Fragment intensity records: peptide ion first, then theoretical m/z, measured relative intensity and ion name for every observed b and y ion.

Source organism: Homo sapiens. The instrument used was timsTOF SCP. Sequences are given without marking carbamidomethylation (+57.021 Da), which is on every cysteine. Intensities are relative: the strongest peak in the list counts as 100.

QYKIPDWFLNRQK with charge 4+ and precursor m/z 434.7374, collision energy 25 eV
373.198   71 = b6^2
403.238   71 = y6^2
431.272   77 = y3
496.277   44 = y7^2
533.308   100 = b4
545.315   91 = y4
602.317   55 = y9^2
658.399   44 = y5
805.468   51 = y6
1106.574   37 = y8

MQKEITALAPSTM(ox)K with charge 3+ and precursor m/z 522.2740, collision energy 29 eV
259.126   18 = b4^2
260.106   20 = b2
290.144   26 = y5^2
294.148   27 = y2
325.663   26 = y6^2
366.191   11 = b6^2
382.205   24 = y7^2
388.201   14 = b3
395.196   32 = y3
401.710   48 = b7^2
458.252   17 = b8^2
468.247   23 = y9^2
482.228   51 = y4
517.244   30 = b4
542.297   3 = b10^2
579.281   100 = y5
630.328   17 = b5
636.337   7 = b12^2
650.318   43 = y6
653.358   20 = y12^2
717.387   21 = y13^2
731.376   12 = b6
763.402   14 = y7
802.413   62 = b7
834.439   15 = y8
915.497   22 = b8
935.487   16 = y9

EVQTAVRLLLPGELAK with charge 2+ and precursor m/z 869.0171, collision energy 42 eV
331.234   49 = y3
458.225   37 = b4
460.277   66 = y4
517.298   21 = y5
614.351   100 = y6
727.435   29 = y7
784.431   33 = b7
1010.599   7 = b9
1123.683   36 = b10

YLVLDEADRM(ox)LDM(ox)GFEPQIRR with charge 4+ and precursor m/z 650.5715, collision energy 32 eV
277.155   100 = b2
335.211   56 = y5^2
376.223   55 = b3
444.304   14 = y3
501.778   41 = y8^2
538.275   31 = b9^2
572.363   38 = y4
575.295   34 = y9^2
604.334   44 = b5
632.809   42 = y10^2
669.415   25 = y5
901.410   52 = b15^2
998.472   34 = y16^2

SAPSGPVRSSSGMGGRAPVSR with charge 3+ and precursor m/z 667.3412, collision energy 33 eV
262.151   50 = y2
458.272   50 = y4
529.309   47 = y5
601.285   63 = b13^2
624.809   71 = y13^2
736.357   100 = b16^2
869.936   60 = b19^2
913.452   75 = b20^2
1070.522   66 = b12

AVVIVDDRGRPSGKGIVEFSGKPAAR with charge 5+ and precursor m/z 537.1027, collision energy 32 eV
207.627   6 = y4^2
246.156   3 = y2
270.181   5 = b3
271.674   4 = y5^2
300.185   3 = y6^2
317.193   9 = y3
343.701   5 = y7^2
383.265   1 = b4
414.246   100 = y4
417.235   8 = y8^2
434.748   3 = b8^2
481.756   3 = y9^2
531.291   10 = y10^2
541.309   4 = b10^2
542.341   11 = y5
589.836   3 = b11^2
597.361   1 = b6
599.362   43 = y6
616.343   3 = y12^2
633.352   4 = b12^2
661.862   5 = b13^2
680.391   3 = y13^2
686.394   35 = y7
708.902   5 = y14^2
712.388   5 = b7
725.910   6 = b14^2
752.418   2 = y15^2
754.421   6 = b15^2
800.944   3 = y16^2
810.963   4 = b16^2
833.463   16 = y8
868.489   2 = b8
878.995   5 = y17^2
907.505   1 = y18^2
925.018   2 = b18^2
925.510   3 = b9
962.505   14 = y9
985.556   2 = y19^2
998.552   3 = b19^2
1061.574   7 = y10
1070.579   3 = b21^2
1081.611   2 = b10
1134.627   2 = b22^2
1174.658   1 = y11
1206.659   2 = y23^2
1231.679   1 = y12
1265.696   1 = b12
1416.796   2 = y14

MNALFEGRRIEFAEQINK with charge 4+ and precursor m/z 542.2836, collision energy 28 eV
261.156   59 = y2
317.128   17 = b3
374.240   63 = y3
502.298   91 = y4
594.819   45 = b10^2
624.341   40 = y10^2
631.341   75 = y5
702.378   43 = y6
768.393   37 = b13^2
832.914   100 = b14^2

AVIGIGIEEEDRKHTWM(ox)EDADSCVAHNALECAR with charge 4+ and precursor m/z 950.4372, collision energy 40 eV
284.197   61 = b3
341.218   52 = b4
454.302   78 = b5
719.350   66 = y6
751.827   83 = y13^2
774.412   100 = b14^2

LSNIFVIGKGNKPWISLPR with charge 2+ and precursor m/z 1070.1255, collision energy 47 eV
472.288   52 = y4
575.319   78 = b5
674.387   100 = b6
787.471   28 = b7
868.504   95 = y7
1167.663   15 = y10

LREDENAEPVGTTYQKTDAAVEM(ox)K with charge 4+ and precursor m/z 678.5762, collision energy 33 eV
270.192   27 = b2
294.148   61 = y2
379.177   100 = b6^2
414.696   60 = b7^2
423.191   27 = y3
479.217   59 = b8^2
504.755   91 = y9^2
514.262   79 = b4
522.259   34 = y4
527.744   58 = b9^2
593.296   36 = y5
643.305   45 = b5
650.316   55 = y11^2
664.333   36 = y6
700.840   73 = y12^2
751.364   48 = y13^2
757.348   65 = b6
779.360   29 = y7
779.875   69 = y14^2
828.385   15 = b7
829.409   47 = y15^2
877.935   22 = y16^2
880.408   32 = y8
957.427   75 = b8
1008.503   23 = y9
1136.562   24 = y10

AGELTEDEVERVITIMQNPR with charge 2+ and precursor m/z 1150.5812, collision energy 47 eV
258.108   42 = b3
272.172   52 = y2
371.193   100 = b4
716.310   36 = b7
758.398   57 = y6
859.445   44 = y7
972.530   45 = y8

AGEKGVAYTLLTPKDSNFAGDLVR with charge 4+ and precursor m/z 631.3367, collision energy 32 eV
386.203   28 = b4
387.271   18 = y3
389.216   30 = y7^2
443.225   41 = b5
502.298   21 = y4
542.293   27 = b6
552.308   25 = b11^2
559.320   100 = y5
602.832   25 = b12^2
611.315   20 = y11^2
613.330   14 = b7
630.357   36 = y6
659.841   37 = y12^2
710.365   16 = y13^2
715.406   17 = b14^2
766.907   21 = y14^2
776.394   25 = b8
777.425   20 = y7
816.436   16 = b16^2
873.457   27 = b17^2
873.973   24 = y16^2
877.441   23 = b9
946.991   18 = b18^2
978.500   22 = y9
990.525   18 = b10
1103.609   13 = b11

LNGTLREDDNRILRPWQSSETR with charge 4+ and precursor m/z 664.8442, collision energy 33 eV
228.134   5 = b2
276.167   100 = y2
285.156   6 = b3
386.203   12 = b4
405.209   12 = y3
492.241   17 = y4
495.736   14 = y8^2
499.287   12 = b5
573.786   11 = y9^2
579.273   26 = y5
630.328   19 = y10^2
642.818   21 = b11^2
655.389   18 = b6
686.870   13 = y11^2
707.332   42 = y6
755.902   8 = b13^2
764.921   11 = y12^2
784.431   5 = b7
821.942   14 = y13^2
833.953   11 = b14^2
879.456   4 = y14^2
882.479   8 = b15^2
893.411   17 = y7
899.458   76 = b8
990.464   18 = y8
1001.490   6 = y16^2
1014.485   56 = b9
1039.548   18 = b17^2